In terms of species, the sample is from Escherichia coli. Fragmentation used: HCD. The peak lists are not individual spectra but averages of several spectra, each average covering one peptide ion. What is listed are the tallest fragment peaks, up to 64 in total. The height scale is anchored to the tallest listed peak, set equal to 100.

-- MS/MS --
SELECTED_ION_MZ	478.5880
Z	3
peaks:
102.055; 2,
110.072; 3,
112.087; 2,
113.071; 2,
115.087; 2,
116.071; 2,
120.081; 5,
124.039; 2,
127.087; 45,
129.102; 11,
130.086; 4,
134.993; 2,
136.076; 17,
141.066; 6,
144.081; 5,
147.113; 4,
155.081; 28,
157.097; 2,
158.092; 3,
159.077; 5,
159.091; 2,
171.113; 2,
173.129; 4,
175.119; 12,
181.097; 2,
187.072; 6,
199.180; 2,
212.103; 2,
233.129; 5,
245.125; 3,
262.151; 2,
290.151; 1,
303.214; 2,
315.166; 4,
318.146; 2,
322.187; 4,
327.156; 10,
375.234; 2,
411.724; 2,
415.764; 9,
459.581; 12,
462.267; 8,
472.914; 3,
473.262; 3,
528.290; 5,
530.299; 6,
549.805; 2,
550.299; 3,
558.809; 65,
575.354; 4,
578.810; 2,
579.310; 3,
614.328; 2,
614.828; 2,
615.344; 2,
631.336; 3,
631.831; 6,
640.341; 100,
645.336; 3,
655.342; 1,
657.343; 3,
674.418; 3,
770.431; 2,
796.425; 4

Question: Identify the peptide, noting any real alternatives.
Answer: GPYGNDRVISLSR
Chance of being right: 0.99
Alternative assignments: none

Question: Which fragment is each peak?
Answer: imm. R-NH3 112.087, a(2)+ 127.087, imm. Y 136.076, b(2)+ 155.081, y(1)-NH3+ 158.092, y(1)+ 175.119, y(2)-NH3+ 245.125, y(2)+ 262.151, a(3)+ 290.151, b(3)+ 318.146, y(3)+ 375.234, y(7)++ 415.764, y(12)+++ 459.581, y(4)+ 462.267, prec-NH3+++ 472.914, y(9)++ 530.299, y(10)-H2O++ 549.805, y(10)-NH3++ 550.299, y(10)++ 558.809, y(5)+ 575.354, y(11)-H2O++ 631.336, y(11)-NH3++ 631.831, y(11)++ 640.341, y(6)+ 674.418